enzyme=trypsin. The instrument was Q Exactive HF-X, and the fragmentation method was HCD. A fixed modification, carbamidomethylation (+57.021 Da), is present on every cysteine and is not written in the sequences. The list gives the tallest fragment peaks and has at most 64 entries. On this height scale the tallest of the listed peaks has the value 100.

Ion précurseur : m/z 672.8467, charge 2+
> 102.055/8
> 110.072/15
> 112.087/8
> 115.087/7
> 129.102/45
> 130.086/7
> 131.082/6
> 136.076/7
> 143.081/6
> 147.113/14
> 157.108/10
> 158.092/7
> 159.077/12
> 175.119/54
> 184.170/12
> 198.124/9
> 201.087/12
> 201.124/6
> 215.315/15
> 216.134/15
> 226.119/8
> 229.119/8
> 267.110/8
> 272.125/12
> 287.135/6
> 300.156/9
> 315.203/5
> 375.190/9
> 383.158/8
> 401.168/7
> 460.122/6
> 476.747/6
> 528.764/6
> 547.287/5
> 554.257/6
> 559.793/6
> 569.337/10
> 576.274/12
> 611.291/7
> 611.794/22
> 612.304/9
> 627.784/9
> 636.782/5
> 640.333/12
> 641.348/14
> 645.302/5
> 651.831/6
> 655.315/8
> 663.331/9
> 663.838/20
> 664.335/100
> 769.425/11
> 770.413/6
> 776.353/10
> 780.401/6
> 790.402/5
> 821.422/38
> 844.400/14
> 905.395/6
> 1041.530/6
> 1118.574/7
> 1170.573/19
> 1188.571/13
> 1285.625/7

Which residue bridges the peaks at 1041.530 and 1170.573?
Gap 129.043: glutamate (E), residue mass 129.043.

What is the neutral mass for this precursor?
A neutral mass of 1343.679 Da follows from (m/z − 1.00728) × 2.

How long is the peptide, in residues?
Peptide length = 12 residues.

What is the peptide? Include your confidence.
RAVLEAENSAER
Estimated confidence: high
Next best: none

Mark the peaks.
parent-NH3^2+ 664.335, y1 175.119, parent-H2O^2+ 663.838, b11 1170.573, y11 1188.571, y5 576.274, b7 769.425, y1-H2O 157.108, b5 569.337, y7 776.353, Imm-R-NH3 112.087, Imm-E 102.055, y1-NH3 158.092, y2-NH3 287.135, b10 1041.530, y8 905.395, b9-H2O^2+ 476.747

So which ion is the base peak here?
m/z 664.335, ion parent-NH3^2+, the whole peptide after loss of ammonia.

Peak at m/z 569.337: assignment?
mz=569.337; ion=b5; description=the first 5 residues (RAVLE), charge 1+

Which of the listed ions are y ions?
y1, y5, y7, y8 and y11.

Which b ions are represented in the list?
b5, b7, b10 and b11.